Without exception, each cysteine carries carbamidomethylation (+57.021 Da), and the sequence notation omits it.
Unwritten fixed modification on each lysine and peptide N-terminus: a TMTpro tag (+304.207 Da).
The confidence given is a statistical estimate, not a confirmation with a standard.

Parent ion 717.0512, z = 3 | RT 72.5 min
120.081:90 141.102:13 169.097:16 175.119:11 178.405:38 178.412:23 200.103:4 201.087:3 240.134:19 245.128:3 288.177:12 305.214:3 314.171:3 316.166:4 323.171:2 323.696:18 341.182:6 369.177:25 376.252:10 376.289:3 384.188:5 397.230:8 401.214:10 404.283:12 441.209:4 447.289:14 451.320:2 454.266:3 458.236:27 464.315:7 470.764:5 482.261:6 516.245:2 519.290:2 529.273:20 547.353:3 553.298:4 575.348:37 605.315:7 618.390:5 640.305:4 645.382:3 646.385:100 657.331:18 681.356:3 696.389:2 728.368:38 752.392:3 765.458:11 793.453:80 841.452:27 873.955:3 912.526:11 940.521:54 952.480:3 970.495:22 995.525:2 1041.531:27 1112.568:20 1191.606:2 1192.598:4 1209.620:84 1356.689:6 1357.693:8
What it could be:
1. AAQAFFPAAELAQAGPER	almost certain
Elemental formula: C91[13C]7H150N24[15N]2O28; Theoretical neutral mass: 2148.1288 Da; Mass error: +1.4 ppm; From protein: SCRIB overlapping open reading frame protein (SCRIB, C0HLS1); Residues: 76-93; Residues the ladder does not order: P16-E17
Ions assigned: 120.081 F immonium, 141.102 internal-PA-CO, 169.097 internal-PA, 175.119 y1, 200.103 internal-AQ, 201.087 internal-AE, 240.134 internal-PAA, 245.128 internal-FP, 305.214 intact tag, 314.171 internal-AEL, 316.166 internal-FPA, 369.177 internal-PAAE, 376.252 b1, 384.188 y3-NH3, 401.214 y3, 441.209 y4-NH3, 447.289 b2, 458.236 y4, 482.261 internal-PAAEL, 529.273 y5, 547.353 a3, 553.298 internal-PAAELA, 575.348 b3, 605.315 y12(2+), 618.390 a4, 640.305 y6-NH3, 646.385 b4, 657.331 y6, 728.368 y7, 765.458 a5, 793.453 b5, 841.452 y8, 912.526 a6, 940.521 b6, 952.480 y9-H2O, 970.495 y9, 1041.531 y10, 1112.568 y11, 1191.606 y12-H2O, 1192.598 y12-NH3, 1209.620 y12, 1356.689 y13, 1357.693 y13 M+1

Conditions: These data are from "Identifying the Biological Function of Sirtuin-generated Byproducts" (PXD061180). The origin of the sample is Homo sapiens. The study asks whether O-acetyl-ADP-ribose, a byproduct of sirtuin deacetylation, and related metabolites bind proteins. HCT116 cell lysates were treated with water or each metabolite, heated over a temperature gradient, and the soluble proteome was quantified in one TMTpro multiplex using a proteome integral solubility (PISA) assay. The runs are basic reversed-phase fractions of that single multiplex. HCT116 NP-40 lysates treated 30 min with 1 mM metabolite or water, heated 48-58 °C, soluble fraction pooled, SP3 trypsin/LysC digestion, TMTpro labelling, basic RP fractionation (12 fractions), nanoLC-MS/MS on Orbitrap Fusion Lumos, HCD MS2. The sample: strain: HCT116; material: cell lysate; extract: soluble fraction after 48-58 °C heat gradient; multiplexed treatments: water control, O-acetyl-ADP-ribose, ADP-ribose, nicotinamide, NAD, AMP (1 mM each). Protease: trypsin. Precursors were fragmented using HCD; instrument: Orbitrap Fusion Lumos.